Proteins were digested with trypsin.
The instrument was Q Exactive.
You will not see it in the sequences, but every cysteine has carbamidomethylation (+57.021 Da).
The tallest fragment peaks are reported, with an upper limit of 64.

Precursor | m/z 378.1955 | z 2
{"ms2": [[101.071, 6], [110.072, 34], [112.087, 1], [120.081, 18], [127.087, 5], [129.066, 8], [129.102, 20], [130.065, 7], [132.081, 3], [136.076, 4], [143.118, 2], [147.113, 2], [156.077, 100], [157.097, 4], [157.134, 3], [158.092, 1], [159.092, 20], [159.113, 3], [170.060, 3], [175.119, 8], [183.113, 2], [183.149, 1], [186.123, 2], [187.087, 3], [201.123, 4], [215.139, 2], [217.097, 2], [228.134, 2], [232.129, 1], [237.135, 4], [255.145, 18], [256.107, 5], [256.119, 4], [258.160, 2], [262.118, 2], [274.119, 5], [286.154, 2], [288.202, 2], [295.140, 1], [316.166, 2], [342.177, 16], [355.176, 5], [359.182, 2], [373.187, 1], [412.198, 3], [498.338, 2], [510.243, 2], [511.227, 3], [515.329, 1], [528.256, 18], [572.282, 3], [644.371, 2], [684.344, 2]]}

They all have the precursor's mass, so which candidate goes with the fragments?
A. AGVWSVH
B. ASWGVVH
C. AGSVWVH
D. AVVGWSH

A: AGVWSVH. The matched b and y ions number 7 for A, 3 for B, 4 for C and 2 for D.

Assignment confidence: 99%
Peak annotations: 156.08 [y(1)+]; 110.07 [imm(H)]; 129.10 [int(GV-CO)]; 159.09 [imm(W)]; 255.15 [y(2)+]; 528.26 [y(4)+]; 342.18 [y(3)+]; 129.07 [b(2)+]; 101.07 [a(2)+]; 256.11 [int(WS-H2O)]; 274.12 [int(WS)]; 355.18 [int(VWS-H2O)]; 237.14 [y(2)-H2O+]; 157.10 [int(GV)]; 510.24 [y(4)-H2O+]; 258.16 [int(VW-CO)]; 228.13 [b(3)+]; 286.15 [int(VW)]; 684.34 [y(6)+]; 373.19 [int(VWS)]